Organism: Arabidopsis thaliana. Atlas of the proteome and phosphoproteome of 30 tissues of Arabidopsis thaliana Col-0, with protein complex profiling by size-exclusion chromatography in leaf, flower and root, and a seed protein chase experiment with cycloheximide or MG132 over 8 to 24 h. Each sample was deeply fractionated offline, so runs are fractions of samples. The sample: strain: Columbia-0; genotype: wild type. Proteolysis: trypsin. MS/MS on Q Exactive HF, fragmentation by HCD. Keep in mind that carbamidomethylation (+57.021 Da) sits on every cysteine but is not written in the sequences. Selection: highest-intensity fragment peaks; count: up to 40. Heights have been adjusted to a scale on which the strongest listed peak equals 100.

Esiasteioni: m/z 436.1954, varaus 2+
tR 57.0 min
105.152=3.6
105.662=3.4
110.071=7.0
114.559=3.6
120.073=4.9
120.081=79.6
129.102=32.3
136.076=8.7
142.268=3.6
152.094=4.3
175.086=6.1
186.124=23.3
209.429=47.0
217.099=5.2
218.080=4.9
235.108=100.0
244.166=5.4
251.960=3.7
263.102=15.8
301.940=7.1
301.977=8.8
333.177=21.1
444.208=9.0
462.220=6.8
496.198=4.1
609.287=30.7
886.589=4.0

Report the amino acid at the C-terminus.
K, that is, lysine.

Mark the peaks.
235.108 is a2 | 120.081 is imm F | 129.102 is y1-H2O | 609.287 is y5 | 333.177 is y3 | 263.102 is b2 | 444.208 is y4-H2O | 462.220 is y4

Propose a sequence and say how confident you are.
- FDFEDAK | 95%

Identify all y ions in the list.
y3, y4 and y5.

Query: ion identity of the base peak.
Peak m/z 235.108 -> a2: the first 2 residues (FD), charge 1+, minus CO.

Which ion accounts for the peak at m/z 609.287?
mz=609.287; ion=y5; description=the last 5 residues (FEDAK), charge 1+

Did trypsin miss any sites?
There are none.